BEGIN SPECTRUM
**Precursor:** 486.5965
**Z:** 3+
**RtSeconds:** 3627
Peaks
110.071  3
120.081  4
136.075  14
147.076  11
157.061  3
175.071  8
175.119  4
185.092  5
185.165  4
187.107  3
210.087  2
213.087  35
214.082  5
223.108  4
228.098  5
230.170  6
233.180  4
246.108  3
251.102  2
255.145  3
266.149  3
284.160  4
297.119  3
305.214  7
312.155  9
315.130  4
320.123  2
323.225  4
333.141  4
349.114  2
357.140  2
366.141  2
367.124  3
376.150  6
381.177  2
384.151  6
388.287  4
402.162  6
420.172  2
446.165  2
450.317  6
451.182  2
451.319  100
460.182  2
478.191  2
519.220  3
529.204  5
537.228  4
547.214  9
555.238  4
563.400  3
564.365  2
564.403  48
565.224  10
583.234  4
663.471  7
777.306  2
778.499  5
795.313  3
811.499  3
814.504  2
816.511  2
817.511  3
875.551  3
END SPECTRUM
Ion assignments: 451.32 = y1+ +K[TMTpro] | 564.40 = y2+ +L | 663.47 = y3+ +V | 778.50 = y4+ +D | 875.55 = y5+ +P | 175.07 = b2+ +SS | 333.14 = b4+ +GT | 420.17 = b5+ +S | 583.23 = b6+ +Y | 795.31 = b8+ +PD | 157.06 = b2-H2O+ | 214.08 = b3-H2O+ | 315.13 = b4-H2O+ | 402.16 = b5-H2O+ | 565.22 = b6-H2O+ | 777.31 = b8-H2O+ | 147.08 = a2+ | 555.24 = a6+ | 185.09 = int. PD-CO | 213.09 = int. PD | 223.11 = int. SY-CO | 228.10 = int. SGT-H2O | 246.11 = int. SGT | 251.10 = int. SY | 312.16 = int. PDV | 376.15 = int. YPD | 136.08 = imm Y | 305.21 = whole tag
Best hit: SSGTSYPDVLK[TMTpro] [99%]
Modified residues: a TMTpro tag on K11
Molecular formula: C58[13C]7H105N13[15N]2O22
Calculated mass: 1456.7734 Da
Backbone bonds with an ion: 8 of 10
Species: Bos taurus
Neutral mass: 1456.768 Da
Residues whose order the peaks leave open: G3-T4

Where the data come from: Sample species: Homo sapiens. Enzyme: trypsin. These are HCD spectra acquired on Orbitrap Exploris 480.